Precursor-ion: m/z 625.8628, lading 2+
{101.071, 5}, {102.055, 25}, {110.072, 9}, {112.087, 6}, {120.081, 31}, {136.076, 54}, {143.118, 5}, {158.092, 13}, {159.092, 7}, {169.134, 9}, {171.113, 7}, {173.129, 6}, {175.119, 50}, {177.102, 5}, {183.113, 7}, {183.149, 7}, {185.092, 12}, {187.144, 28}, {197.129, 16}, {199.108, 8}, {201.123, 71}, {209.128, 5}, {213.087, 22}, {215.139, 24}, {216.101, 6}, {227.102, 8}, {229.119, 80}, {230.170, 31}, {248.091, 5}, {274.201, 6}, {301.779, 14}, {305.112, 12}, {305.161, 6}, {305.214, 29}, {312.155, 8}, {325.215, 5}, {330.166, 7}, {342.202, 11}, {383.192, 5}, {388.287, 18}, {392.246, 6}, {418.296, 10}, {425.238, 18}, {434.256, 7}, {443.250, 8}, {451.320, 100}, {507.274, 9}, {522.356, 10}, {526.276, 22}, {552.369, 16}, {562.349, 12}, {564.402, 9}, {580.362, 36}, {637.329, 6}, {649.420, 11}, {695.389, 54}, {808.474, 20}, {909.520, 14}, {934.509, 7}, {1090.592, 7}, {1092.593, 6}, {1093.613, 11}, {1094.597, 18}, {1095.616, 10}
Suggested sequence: DLLTLDEK(+304.21)
ID confidence: confident
Monoisotopic mass: 1249.7090 Da
Share of listed intensity explained: 44%
Bonds covered: 6 of 7
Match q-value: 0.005
Measured neutral mass: 1249.711 Da
Fragment assignments: 451.320 is y(1), 580.362 is y(2), 695.389 is y(3), 808.474 is y(4), 909.520 is y(5), 229.119 is b(2), 342.202 is b(3), 443.250 is b(4), 562.349 is y(2)-H2O, 425.238 is b(4)-H2O, 201.123 is a(2), 312.155 is TLD-H2O internal, 330.166 is TLD internal, 102.055 is Imm-E, 305.214 is whole tag

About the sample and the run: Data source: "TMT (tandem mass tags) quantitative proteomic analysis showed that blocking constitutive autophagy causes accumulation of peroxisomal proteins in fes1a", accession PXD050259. This sample is of Arabidopsis thaliana origin. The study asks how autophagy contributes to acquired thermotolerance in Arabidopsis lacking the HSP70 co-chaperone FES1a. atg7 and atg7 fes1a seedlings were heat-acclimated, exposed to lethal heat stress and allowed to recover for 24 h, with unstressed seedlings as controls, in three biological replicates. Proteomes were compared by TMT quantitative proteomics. The sample: material: seedlings; medium: MS solid medium. The protein sample was treated with trypsin for digestion. Instrument: Q Exactive HF (fragmentation by HCD).